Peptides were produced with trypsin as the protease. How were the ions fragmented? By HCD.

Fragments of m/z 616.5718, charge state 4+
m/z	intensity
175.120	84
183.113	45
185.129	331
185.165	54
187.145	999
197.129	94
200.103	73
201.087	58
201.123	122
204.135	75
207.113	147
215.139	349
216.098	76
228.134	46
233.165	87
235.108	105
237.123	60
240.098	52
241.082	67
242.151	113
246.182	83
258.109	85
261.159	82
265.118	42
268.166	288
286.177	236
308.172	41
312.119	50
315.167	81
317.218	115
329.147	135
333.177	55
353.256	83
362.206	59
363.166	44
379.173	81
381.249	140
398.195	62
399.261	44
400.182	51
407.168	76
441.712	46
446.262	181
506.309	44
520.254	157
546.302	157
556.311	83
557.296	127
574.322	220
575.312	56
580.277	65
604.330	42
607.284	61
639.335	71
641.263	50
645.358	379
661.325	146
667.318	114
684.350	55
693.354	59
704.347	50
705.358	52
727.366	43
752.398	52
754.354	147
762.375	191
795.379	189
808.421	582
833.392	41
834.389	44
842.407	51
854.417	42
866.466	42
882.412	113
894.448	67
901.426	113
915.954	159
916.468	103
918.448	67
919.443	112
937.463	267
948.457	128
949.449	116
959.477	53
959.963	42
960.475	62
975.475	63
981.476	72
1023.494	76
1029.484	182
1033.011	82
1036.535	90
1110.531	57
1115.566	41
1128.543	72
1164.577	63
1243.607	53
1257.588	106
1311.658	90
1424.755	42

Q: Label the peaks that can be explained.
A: 246.182 is y_2 +VK, 317.218 is y_3 +A, 446.262 is y_4 +E, 574.322 is y_5 +Q, 645.358 is y_6 +A, 808.421 is y_7 +Y, 937.463 is y_8 +E, 1036.535 is y_9 +V, 1164.577 is y_10 +Q, 1311.658 is y_11 +F, 1424.755 is y_12 +L, 915.954 is y_16 2+, 959.477 is y_17 2+ +S, 1033.011 is y_18 2+ +F, 185.129 is b_2 +AI, 286.177 is b_3 +T, 399.261 is b_4 +I, 556.311 is y_5-H2O, 557.296 is y_5-NH3, 919.443 is y_8-H2O, 268.166 is b_3-H2O, 381.249 is b_4-H2O, 705.358 is b_13-H2O 2+, 308.172 is GHL internal, 329.147 is AQE internal, 362.206 is TIF internal, 363.166 is YAQ internal, 400.182 is AQEA internal, 407.168 is PDGH internal, 520.254 is PDGHL internal, 667.318 is PDGHLF internal

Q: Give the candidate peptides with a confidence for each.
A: AITIFSPDGHLFQVEYAQEAVK (prob. 99%)